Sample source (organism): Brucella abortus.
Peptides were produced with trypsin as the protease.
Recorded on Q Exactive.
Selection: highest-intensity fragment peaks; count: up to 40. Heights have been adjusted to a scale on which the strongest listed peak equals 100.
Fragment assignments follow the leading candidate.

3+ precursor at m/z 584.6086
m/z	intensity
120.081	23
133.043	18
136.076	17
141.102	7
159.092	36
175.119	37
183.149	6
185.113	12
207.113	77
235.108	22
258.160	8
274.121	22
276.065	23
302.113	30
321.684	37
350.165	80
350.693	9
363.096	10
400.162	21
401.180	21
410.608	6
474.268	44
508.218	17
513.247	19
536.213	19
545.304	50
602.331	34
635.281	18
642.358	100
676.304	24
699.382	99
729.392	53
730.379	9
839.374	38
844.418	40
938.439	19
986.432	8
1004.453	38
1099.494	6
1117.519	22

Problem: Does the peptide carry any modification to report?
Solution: Yes. On the peptide: carbamidomethylation on C7.

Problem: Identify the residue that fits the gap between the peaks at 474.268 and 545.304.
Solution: Subtraction gives 71.036, which matches the residue mass of alanine (A) (71.037).

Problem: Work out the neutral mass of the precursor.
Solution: It comes to 1750.804 Da, via (m/z − 1.00728) × 3.

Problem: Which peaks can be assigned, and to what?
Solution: y1+ = 175.119; y4+ = 474.268; y5+ = 545.304; y6+ = 642.358; y6++ = 321.684; y7+ = 729.392; y8+ = 844.418; y9+ = 1004.453; y10+ = 1117.519; b2+ = 235.108; b4+ = 536.213; b5+ = 635.281; y9-H2O+ = 986.432; a2+ = 207.113; a4+ = 508.218; int(IC(cam)) = 274.121; int(C(cam)D) = 276.065; int(DW) = 302.113; int(C(cam)DS) = 363.096; int(DWV) = 401.180; immonium F = 120.081; immonium C(cam) = 133.043; immonium W = 159.092

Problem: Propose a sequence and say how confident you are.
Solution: SFDWVIC(cam)DSPAGIER
Reliability: 99%